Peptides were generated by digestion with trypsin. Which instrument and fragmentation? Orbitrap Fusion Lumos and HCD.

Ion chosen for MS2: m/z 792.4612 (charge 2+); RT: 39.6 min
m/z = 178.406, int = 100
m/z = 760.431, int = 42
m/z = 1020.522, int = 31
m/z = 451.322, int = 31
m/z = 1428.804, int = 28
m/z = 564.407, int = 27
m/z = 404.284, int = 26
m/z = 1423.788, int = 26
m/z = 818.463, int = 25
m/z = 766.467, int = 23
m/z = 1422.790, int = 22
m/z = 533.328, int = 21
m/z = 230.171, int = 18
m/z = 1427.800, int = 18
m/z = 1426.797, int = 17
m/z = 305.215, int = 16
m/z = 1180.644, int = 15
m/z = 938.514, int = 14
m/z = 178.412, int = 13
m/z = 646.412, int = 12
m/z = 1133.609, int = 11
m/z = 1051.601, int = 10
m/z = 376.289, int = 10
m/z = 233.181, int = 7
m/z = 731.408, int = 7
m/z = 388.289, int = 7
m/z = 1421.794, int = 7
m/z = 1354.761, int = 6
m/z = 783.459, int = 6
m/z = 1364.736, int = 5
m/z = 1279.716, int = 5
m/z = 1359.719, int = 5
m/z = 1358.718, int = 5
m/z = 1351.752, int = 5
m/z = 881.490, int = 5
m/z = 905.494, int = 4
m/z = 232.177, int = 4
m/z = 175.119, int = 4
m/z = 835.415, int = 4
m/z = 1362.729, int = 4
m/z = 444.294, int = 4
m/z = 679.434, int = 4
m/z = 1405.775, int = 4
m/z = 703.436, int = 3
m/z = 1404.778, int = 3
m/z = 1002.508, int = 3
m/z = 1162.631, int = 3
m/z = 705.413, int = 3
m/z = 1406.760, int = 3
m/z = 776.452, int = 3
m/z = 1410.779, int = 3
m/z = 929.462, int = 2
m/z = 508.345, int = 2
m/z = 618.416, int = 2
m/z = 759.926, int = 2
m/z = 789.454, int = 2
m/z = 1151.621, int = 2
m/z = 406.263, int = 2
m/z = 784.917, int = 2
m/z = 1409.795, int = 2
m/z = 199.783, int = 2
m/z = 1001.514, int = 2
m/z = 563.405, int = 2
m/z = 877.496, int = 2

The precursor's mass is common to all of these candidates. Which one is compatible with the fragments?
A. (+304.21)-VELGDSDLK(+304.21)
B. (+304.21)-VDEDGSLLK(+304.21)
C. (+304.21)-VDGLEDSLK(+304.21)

A, peptide (+304.21)-VELGDSDLK(+304.21). The b and y ions that match come to 16 for A, 6 for B and 8 for C.

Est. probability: 0.99
Assignments:
* 305.22 = whole tag
* 376.29 = a1
* 404.28 = b1
* 451.32 = y1
* 533.33 = b2
* 564.41 = y2
* 618.42 = a3
* 646.41 = b3
* 679.43 = y3
* 703.44 = b4
* 766.47 = y4
* 783.46 = prec-H2O++
* 818.46 = b5
* 877.50 = a6
* 881.49 = y5
* 905.49 = b6
* 938.51 = y6
* 1002.51 = b7-H2O
* 1020.52 = b7
* 1051.60 = y7
* 1133.61 = b8
* 1162.63 = y8-H2O
* 1180.64 = y8